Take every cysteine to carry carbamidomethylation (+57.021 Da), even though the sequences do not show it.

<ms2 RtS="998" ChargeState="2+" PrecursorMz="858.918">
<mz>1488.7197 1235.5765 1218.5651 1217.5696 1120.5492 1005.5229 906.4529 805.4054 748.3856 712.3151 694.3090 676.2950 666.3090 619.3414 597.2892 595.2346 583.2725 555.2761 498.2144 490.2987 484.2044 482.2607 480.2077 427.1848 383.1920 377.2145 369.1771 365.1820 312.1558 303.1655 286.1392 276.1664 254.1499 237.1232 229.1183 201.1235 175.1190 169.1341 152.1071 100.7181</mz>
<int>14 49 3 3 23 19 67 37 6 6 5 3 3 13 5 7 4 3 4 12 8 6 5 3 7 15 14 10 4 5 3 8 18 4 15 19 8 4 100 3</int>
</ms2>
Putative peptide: VEGK[Crotonyl]DDVTGEELTTR, 99%
Formula: C71H117N19O30
Explained intensity: 73%
Taxon: Escherichia coli
Observed mass: 1715.821 Da
Assigned peaks: {"y1": 175.1190, "a2": 201.1235, "b2": 229.1183, "internal-GK[Crotonyl]": 254.1499, "y2": 276.1664, "b3": 286.1392, "internal-K[Crotonyl]D": 312.1558, "internal-EGK[Crotonyl]-H2O": 365.1820, "internal-GK[Crotonyl]D": 369.1771, "y3": 377.2145, "internal-EGK[Crotonyl]": 383.1920, "internal-K[Crotonyl]DD": 427.1848, "b4": 482.2607, "internal-GK[Crotonyl]DD": 484.2044, "y4": 490.2987, "b5": 597.2892, "y5": 619.3414, "b6-H2O": 694.3090, "b6": 712.3151, "y6": 748.3856, "y7": 805.4054, "y8": 906.4529, "y9": 1005.5229, "y10": 1120.5492, "y11-H2O": 1217.5696, "y11-H2O iso1": 1218.5651, "y11": 1235.5765, "y13": 1488.7197}

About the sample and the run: Sample: Escherichia coli. Experimental condition: material: whole-cell protein; genotype: wild type; extract: crotonyl-lysine peptide enrichment. Proteolysis was carried out with trypsin. Data were collected with HCD fragmentation on Q Exactive.